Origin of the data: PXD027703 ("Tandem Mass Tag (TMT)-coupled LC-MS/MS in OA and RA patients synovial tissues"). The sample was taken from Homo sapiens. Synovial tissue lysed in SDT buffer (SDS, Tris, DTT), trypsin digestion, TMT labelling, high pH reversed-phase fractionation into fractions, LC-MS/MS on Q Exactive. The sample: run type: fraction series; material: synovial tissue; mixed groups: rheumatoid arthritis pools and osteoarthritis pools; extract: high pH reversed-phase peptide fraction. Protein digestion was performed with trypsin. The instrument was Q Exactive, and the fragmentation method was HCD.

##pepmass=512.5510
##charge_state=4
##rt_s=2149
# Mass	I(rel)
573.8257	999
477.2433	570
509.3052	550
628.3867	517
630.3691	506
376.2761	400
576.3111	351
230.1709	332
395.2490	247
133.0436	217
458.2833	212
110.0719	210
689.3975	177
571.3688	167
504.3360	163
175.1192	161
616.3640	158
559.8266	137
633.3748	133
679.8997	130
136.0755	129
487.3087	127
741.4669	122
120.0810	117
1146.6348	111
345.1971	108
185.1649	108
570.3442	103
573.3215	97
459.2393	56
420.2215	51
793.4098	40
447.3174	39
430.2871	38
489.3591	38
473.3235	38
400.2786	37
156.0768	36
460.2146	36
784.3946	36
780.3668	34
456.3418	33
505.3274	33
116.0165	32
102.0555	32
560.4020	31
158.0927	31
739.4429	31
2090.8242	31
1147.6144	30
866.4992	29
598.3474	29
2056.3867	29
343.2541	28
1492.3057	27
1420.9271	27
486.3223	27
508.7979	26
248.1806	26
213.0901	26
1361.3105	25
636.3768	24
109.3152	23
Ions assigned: 175.1192 is y1, 420.2215 is y4, 477.2433 is y5, 576.3111 is y6, 689.3975 is y7, 345.1971 is y7(2+), 395.2490 is b3(2+), 509.3052 is b5(2+), 1146.6348 is b6, 573.8257 is b6(2+), 630.3691 is b7(2+), 679.8997 is b8(2+), 158.0927 is y1-17, 460.2146 is y5-17, 102.0555 is immonium E, 230.1709 is whole tag
Assignment: [TMT6plex]-K[TMT6plex]SDIDEIVLVGGSTR
ID confidence: very high
Modifications: a TMT 6/10/11-plex tag on the N-terminus and a TMT 6/10/11-plex tag on K1 | Chemical formula: C83[13C]8H157N21[15N]2O29 | Calculated mass: 2046.1727 Da | Precursor error: +1.1 ppm | Explained intensity: 52% | Protein match: Endoplasmic reticulum chaperone BiP (HSPA5, P11021) | Species: Homo sapiens | Order taken from the database: K1-D3, I4-D5, G12-T14